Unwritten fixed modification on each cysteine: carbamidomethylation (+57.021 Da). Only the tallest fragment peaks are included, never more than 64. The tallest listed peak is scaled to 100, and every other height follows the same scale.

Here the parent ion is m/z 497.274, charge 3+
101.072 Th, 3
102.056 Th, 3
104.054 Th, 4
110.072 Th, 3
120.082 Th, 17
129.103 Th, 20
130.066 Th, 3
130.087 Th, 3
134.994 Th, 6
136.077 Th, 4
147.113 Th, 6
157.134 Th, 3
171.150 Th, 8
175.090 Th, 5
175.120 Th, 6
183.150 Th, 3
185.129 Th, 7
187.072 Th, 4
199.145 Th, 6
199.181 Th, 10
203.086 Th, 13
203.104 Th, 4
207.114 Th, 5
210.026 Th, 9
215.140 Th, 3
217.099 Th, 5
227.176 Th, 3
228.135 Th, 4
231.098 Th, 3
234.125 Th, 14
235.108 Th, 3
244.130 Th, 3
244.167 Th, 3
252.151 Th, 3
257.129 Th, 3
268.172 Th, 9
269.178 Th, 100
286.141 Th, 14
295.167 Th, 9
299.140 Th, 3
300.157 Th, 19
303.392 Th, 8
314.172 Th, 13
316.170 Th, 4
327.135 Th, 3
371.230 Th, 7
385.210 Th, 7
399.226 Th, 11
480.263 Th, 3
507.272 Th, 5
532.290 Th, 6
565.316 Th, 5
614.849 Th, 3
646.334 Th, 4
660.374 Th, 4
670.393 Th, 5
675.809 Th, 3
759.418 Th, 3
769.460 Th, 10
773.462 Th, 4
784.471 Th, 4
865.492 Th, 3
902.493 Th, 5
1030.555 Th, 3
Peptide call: NFVVQELKEQQK
Conf.: strong, 90%
Modifications: none
Formula: C66H108N18O21
Monoisotopic mass: 1488.7936 Da
Backbone bonds with an ion: 7 of 11
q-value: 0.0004
Source protein: Guanylate kinase (oya, Q9VTB3)
Protein positions: 214-225
Fragment annotation:
101.072 Th, 3 = immonium Q
102.056 Th, 3 = immonium E
104.054 Th, 4 = ?
110.072 Th, 3 = ?
120.082 Th, 17 = immonium F
129.103 Th, 20 = y1-H2O
130.066 Th, 3 = ?
130.087 Th, 3 = y1-NH3
134.994 Th, 6 = ?
136.077 Th, 4 = ?
147.113 Th, 6 = y1
157.134 Th, 3 = ?
171.150 Th, 8 = ?
175.090 Th, 5 = ?
175.120 Th, 6 = ?
183.150 Th, 3 = ?
185.129 Th, 7 = ?
187.072 Th, 4 = ?
199.145 Th, 6 = ?
199.181 Th, 10 = ?
203.086 Th, 13 = ?
203.104 Th, 4 = ?
207.114 Th, 5 = ?
210.026 Th, 9 = ?
215.140 Th, 3 = ?
217.099 Th, 5 = ?
227.176 Th, 3 = ?
228.135 Th, 4 = ?
231.098 Th, 3 = ?
234.125 Th, 14 = a2
235.108 Th, 3 = ?
244.130 Th, 3 = ?
244.167 Th, 3 = ?
252.151 Th, 3 = ?
257.129 Th, 3 = ?
268.172 Th, 9 = ?
269.178 Th, 100 = ?
286.141 Th, 14 = ?
295.167 Th, 9 = ?
299.140 Th, 3 = ?
300.157 Th, 19 = ?
303.392 Th, 8 = ?
314.172 Th, 13 = ?
316.170 Th, 4 = ?
327.135 Th, 3 = ?
371.230 Th, 7 = ?
385.210 Th, 7 = ?
399.226 Th, 11 = ?
480.263 Th, 3 = ?
507.272 Th, 5 = y8-NH3^2
532.290 Th, 6 = ?
565.316 Th, 5 = y9^2
614.849 Th, 3 = y10^2
646.334 Th, 4 = ?
660.374 Th, 4 = y5
670.393 Th, 5 = ?
675.809 Th, 3 = ?
759.418 Th, 3 = ?
769.460 Th, 10 = ?
773.462 Th, 4 = y6
784.471 Th, 4 = ?
865.492 Th, 3 = ?
902.493 Th, 5 = y7
1030.555 Th, 3 = y8

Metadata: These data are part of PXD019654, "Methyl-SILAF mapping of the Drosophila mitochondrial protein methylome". Source organism: Drosophila melanogaster. The digestion used trypsin. How were the ions fragmented? By HCD.